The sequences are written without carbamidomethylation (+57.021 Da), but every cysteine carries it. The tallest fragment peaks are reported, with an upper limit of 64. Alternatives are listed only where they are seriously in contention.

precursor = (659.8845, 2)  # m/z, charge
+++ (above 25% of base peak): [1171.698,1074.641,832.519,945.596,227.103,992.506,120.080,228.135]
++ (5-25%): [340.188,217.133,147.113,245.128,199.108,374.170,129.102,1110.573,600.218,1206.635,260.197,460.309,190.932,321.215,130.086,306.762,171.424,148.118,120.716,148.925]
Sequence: FPELSTALSILK
Match confidence: confident, 99%
Calculated monoisotopic mass: 1317.7544 Da
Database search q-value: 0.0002
Protein match: Nitrilase and fragile histidine triad fusion protein NitFhit (LOC113502432, A0A7E5WHF4)
Protein's organism: Trichoplusia ni
Neutral mass: 1317.754 Da
Peaks accounted for: {"immonium F": 120.080, "y1-H2O": 129.102, "y1-NH3": 130.086, "y1": 147.113, "int(PE-CO)": 199.108, "a2": 217.133, "int(PE)": 227.103, "b2": 245.128, "y2": 260.197, "int(PEL)": 340.188, "b3": 374.170, "y4": 460.309, "y8": 832.519, "y9": 945.596, "y10": 1074.641, "y11": 1171.698}

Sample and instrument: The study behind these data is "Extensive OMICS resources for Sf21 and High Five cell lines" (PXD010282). The study's record names Spodoptera frugiperda and Trichoplusia ni. Experimental condition: strain: High Five; material: cells; extract: tryptic peptides, high pH reversed-phase prefractionated; method: MaxQuant Andromeda peak list, HCD FTMS. The protease here was trypsin. Fragments with a clear isotope pattern were recalculated as singly charged ions.